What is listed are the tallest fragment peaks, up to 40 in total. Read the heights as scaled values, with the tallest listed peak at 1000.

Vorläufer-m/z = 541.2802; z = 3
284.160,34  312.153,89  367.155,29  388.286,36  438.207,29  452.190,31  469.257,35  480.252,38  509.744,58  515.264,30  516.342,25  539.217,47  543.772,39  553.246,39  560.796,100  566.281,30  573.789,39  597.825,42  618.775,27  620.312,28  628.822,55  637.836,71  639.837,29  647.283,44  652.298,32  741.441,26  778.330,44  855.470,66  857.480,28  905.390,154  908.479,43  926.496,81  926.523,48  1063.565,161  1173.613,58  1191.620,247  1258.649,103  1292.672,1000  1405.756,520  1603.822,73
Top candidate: DTITAGHADSHQLKK (99%)
Chemical formula: C68H112N22O24; Calculated monoisotopic mass: 1620.8220 Da; Error: -2.0 ppm; Intensity explained: 67%; Cleavages seen: 9 of 14; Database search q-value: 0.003; Precursor neutral mass: 1620.819 Da; Peptide ends: one end was not made by the enzyme
Peak annotations: 312.153 b3-H2O | 388.286 y3 | 469.257 y13+++ | 516.342 y4 | 560.796 y10++ | 637.836 y12-H2O++ | 855.470 y7 | 926.496 y8 | 1063.565 y9 | 1173.613 y11-H2O | 1191.620 y11 | 1292.672 y12 | 1405.756 y13

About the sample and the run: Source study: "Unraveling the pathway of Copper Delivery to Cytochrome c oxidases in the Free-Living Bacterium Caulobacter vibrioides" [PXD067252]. The specimen is from Caulobacter vibrioides NA1000. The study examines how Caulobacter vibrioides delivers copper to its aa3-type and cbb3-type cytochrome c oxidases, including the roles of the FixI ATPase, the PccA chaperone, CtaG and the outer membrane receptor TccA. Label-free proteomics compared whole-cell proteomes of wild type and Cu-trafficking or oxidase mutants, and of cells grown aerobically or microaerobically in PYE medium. Washed cell pellets lysed by pressure disruption with 0.01% SDS; FASP with DTT/iodoacetamide and overnight trypsin digestion; nanoElute C18 25 cm nano-LC coupled to timsTOF Pro, DDA-PASEF, Mascot search. Recorded for this sample: strain: NA1000; material: whole cells. The enzyme used for digestion was trypsin. Instrument used: timsTOF Pro.